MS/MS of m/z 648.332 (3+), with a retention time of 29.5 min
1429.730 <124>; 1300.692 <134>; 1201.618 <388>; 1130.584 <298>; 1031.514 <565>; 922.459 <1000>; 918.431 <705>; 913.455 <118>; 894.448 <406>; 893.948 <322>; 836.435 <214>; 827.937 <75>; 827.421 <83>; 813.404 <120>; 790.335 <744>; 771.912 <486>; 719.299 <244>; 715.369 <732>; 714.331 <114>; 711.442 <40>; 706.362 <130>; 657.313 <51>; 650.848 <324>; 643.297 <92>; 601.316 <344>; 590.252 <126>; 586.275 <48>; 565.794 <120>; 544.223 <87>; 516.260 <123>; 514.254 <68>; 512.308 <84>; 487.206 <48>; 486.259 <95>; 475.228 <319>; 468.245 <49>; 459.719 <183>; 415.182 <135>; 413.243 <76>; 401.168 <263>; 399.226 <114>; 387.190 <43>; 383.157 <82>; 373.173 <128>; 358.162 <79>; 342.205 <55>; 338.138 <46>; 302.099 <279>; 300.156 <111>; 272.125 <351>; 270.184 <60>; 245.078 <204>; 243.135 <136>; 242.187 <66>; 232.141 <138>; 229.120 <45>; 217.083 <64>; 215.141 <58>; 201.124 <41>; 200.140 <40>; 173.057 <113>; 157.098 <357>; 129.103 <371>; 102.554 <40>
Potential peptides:
1. VGDEIEVAVIKAEDNEGR (confident)
Mods: none | Protein: 4-hydroxy-3-methylbut-2-enyl diphosphate reductase (ispH, A0A1M6HHQ0) | Residues whose order the peaks leave open: N15-E16, G17-R18
Ions assigned:
m/z 129.103: a2
m/z 157.098: b2
m/z 173.057: int GD
m/z 200.140: int KA
m/z 201.124: int EV-CO
m/z 215.141: int EI-CO
m/z 217.083: int DE-CO
m/z 229.120: int EV
m/z 232.141: y2
m/z 242.187: int IK
m/z 243.135: int EI
m/z 245.078: int DE
m/z 270.184: int VAV
m/z 272.125: b3
m/z 300.156: int EVA
m/z 302.099: int GDE
m/z 342.205: int IEV
m/z 358.162: int DEI
m/z 373.173: a4
m/z 383.157: b4-H2O
m/z 399.226: int EVAV
m/z 401.168: b4
m/z 413.243: int IEVA
m/z 415.182: int GDEI
m/z 459.719: y8++
m/z 475.228: y4
m/z 486.259: a5
m/z 487.206: int DEIE
m/z 514.254: b5
m/z 516.260: y9++
m/z 565.794: y10++
m/z 590.252: y5
m/z 601.316: y11++
m/z 643.297: b6
m/z 650.848: y12++
m/z 706.362: y13-H2O++
m/z 715.369: y13++
m/z 719.299: y6
m/z 771.912: y14++
m/z 790.335: y7
m/z 813.404: b8
m/z 827.421: y15-H2O++
m/z 836.435: y15++
m/z 893.948: y16++
m/z 894.448: y16++ iso1
m/z 913.455: y17-H2O++
m/z 918.431: y8
m/z 922.459: y17++
m/z 1031.514: y9
m/z 1130.584: y10
m/z 1201.618: y11
m/z 1300.692: y12
m/z 1429.730: y13

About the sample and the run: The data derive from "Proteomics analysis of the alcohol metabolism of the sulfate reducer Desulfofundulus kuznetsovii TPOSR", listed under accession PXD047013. Organism(s): Desulfofundulus sp. TPOSR. Recorded for this sample: strain: TPOSR (DSM 110707); genome: GCF_011393055.1; material: cells; treatment: lactate (20 mM) as electron donor; time: mid-exponential phase. Digestion was done with trypsin. Instrument: Orbitrap Exploris 480; fragmentation: HCD.